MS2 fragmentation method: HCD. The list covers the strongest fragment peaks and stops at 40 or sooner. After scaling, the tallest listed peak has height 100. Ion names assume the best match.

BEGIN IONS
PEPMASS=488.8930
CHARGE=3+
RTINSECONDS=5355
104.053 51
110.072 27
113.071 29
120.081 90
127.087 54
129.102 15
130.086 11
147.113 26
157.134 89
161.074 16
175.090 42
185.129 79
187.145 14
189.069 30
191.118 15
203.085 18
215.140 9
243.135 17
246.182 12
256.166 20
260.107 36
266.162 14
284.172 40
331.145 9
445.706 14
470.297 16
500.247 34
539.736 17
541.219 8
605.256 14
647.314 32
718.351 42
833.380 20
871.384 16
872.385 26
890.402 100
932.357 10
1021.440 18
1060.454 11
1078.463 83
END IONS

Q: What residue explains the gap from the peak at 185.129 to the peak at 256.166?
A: The spacing of 71.037 matches alanine (A), whose residue mass is 71.037.

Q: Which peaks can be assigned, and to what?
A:
ion	m/z
y1	147.113
y2	284.172
y4	500.247
y5	647.314
y6	718.351
y7	833.380
y8	890.402
y8^2+	445.706
y9	1021.440
y10	1078.463
y10^2+	539.736
y11^2+	605.256
b2	185.129
b3	256.166
y1-18	129.102
y1-17	130.086
y2-18	266.162
y8-18	872.385
y10-18	1060.454
a2	157.134
MG-28 internal	161.074
AM-28 internal	175.090
MG internal	189.069
AM internal	203.085
AMG internal	260.107
AAMG internal	331.145
immonium M	104.053
immonium H	110.072
immonium F	120.081

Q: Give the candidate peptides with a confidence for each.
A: LAAMGMGDAFSEHK, probability 99%

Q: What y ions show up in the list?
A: y1, y2, y4, y5, y6, y7, y8, y9, y10 and y11.

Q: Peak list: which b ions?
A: b2 and b3.

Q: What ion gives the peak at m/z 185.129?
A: That peak, m/z 185.129, is b2: the first 2 residues (LA), charge 1+.